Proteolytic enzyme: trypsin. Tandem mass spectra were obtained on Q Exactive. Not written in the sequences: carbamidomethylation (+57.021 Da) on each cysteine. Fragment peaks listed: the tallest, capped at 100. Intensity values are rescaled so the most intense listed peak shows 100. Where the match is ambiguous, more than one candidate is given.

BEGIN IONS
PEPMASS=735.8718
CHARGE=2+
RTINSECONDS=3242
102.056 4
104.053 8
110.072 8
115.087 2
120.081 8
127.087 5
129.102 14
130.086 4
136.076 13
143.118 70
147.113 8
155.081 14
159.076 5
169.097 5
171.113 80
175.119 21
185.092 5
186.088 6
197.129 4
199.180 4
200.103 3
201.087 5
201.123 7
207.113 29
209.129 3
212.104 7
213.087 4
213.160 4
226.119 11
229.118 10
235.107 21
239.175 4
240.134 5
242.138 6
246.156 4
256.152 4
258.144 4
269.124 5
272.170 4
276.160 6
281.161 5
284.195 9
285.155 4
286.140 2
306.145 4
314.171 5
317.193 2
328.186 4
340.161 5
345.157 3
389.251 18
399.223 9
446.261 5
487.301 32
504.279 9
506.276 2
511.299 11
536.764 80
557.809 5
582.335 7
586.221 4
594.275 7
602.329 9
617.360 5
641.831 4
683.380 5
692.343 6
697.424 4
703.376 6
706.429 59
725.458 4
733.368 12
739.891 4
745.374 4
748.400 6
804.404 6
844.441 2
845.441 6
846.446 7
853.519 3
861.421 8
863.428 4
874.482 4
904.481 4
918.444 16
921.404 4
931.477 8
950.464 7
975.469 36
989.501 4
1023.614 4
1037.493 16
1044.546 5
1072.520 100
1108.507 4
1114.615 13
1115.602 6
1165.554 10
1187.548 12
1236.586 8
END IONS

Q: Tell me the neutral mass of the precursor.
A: Using (m/z − 1.00728) × 2, the mass is 1469.729 Da.

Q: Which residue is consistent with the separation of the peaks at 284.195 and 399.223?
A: Difference 115.028, in line with aspartate (D) (residue mass 115.027).

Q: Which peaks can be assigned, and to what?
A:
- y1 +R, 175.12
- y2 +A, 246.16
- y3 +A, 317.19
- y5 +GL, 487.30
- y6 +D, 602.33
- y7 +M, 733.37
- y8 +A, 804.40
- y9 +G, 861.42
- y10 +G, 918.44
- y11 +G, 975.47
- y12 +P, 1072.52
- y12^2+, 536.76
- y13 +D, 1187.55
- y13^2+, 594.28
- b2 +AV, 171.11
- b3 +L, 284.20
- b4 +D, 399.22
- a2, 143.12
- internal PG-CO, 127.09
- internal PG, 155.08
- internal DP-CO, 185.09
- internal GGA, 186.09
- internal LD-CO, 201.12
- internal PGG, 212.10
- internal DP, 213.09
- internal VL, 213.16
- internal LD, 229.12
- internal PGGG, 269.12
- internal DGL, 286.14
- internal VLD, 328.19
- internal PGGGA, 340.16
- M immonium, 104.05

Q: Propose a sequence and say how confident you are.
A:
  AVLDPGGGAMDGLAAR | confident, 99%

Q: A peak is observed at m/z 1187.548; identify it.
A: The peak at m/z 1187.548 is the ion y13, which here means the last 13 residues (DPGGGAMDGLAAR), charge 1+.

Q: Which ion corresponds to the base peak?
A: m/z 1072.520 is y12: the last 12 residues (PGGGAMDGLAAR), charge 1+.

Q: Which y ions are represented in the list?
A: y1, y2, y3, y5, y6, y7, y8, y9, y10, y11, y12 and y13.

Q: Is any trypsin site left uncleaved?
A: None present.